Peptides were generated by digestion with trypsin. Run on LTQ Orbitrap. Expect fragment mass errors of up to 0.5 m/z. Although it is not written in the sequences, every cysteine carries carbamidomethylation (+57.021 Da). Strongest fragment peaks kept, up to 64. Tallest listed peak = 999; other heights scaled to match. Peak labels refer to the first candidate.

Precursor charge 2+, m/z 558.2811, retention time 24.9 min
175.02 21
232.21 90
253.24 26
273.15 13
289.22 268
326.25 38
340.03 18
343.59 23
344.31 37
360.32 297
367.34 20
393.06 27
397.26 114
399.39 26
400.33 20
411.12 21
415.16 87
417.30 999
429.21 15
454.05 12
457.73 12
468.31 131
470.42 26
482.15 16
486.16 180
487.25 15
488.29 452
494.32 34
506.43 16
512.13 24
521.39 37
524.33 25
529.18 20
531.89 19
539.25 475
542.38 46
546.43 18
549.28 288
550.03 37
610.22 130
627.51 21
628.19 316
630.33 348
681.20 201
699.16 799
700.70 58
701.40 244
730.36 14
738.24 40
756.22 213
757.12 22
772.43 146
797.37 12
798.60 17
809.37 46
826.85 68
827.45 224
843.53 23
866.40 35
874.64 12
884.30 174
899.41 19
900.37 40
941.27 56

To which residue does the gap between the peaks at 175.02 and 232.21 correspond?
The separation is 57.19, consistent with glycine (G) at residue mass 57.02.

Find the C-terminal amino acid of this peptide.
Arginine (R)

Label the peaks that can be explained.
y1 +R 175.02; y2 +G 232.21; y3 +G 289.22; y4 +A 360.32; y5 +G 417.30; y6 +A 488.29; y8 +AA 630.33; y9 +A 701.40; y10 +A 772.43; y11 +A 843.53; y12 +G 900.37; y13++ +S 494.32; b5 344.31; b6 +A 415.16; b7 +A 486.16; b9 +AA 628.19; b10 +A 699.16; b11 +G 756.22; b12 +A 827.45; b13 +G 884.30; b14 +G 941.27; y7-NH3 542.38; b5-H2O 326.25; b6-H2O 397.26; b7-H2O 468.31; b8-H2O 539.25; b9-H2O 610.22; b10-H2O 681.20; b11-H2O 738.24; b12-H2O 809.37; b13-H2O 866.40; p-H2O++ 549.28; b7 iso1 487.25; b11 iso1 757.12

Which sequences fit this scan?
GASGAAAAAAGAGGR, probability 99%

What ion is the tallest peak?
At m/z 417.30 the ion is y5, which denotes the last 5 residues (GAGGR), charge 1+.

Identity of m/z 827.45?
m/z 827.45 is labelled b12, which refers to the first 12 residues (GASGAAAAAAGA), charge 1+.

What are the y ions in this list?
y1, y2, y3, y4, y5, y6, y8, y9, y10, y11, y12 and y13.